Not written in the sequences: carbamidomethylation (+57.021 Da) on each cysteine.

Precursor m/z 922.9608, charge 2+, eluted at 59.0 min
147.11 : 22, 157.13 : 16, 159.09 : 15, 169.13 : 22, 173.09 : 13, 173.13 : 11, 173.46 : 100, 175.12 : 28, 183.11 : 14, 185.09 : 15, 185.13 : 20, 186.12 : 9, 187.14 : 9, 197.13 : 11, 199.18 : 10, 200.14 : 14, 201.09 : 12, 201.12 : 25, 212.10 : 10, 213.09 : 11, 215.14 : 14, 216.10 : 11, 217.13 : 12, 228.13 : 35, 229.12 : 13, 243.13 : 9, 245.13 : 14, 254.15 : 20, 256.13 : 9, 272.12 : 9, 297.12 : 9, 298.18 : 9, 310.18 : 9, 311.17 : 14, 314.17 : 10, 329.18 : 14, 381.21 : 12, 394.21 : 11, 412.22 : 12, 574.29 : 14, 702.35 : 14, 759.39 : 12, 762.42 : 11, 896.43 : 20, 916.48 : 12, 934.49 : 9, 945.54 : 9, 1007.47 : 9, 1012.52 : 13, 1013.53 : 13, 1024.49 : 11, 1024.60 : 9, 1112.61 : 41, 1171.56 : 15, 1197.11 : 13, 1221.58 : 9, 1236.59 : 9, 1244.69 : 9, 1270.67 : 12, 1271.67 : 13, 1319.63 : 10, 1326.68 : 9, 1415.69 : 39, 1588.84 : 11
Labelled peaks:
y1+ 147.11
a2+ 200.14
b2+ 228.13
y2+ 310.18
b3-H2O+ 311.17
int(IEA) 314.17
b3+ 329.18
y3+ 381.21
b4-H2O+ 412.22
y8+ 896.43
y9-NH3+ 1007.47
y9+ 1024.49
y10+ 1171.56
y12+ 1415.69
Peptide candidates:
1. LNTTPFFQGSEIEAYK [99%]
PTMs: none | Elemental formula: C85H125N19O27 | Monoisotopic mass: 1843.8992 Da | Bond coverage: 9 of 15 | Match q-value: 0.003 | Measured neutral mass: 1843.907 Da

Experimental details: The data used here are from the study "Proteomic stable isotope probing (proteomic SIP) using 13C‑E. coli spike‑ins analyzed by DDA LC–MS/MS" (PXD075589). Experimental condition: organism: mouse gut microbiome with Escherichia coli spike-in; material: feces peptides spiked with E. coli peptides; treatment: 13C-labeled E. coli peptide spike-in; dose: 2 atom% 13C. Digestion protease: trypsin. Mass spectrometer Orbitrap Fusion, fragmentation HCD.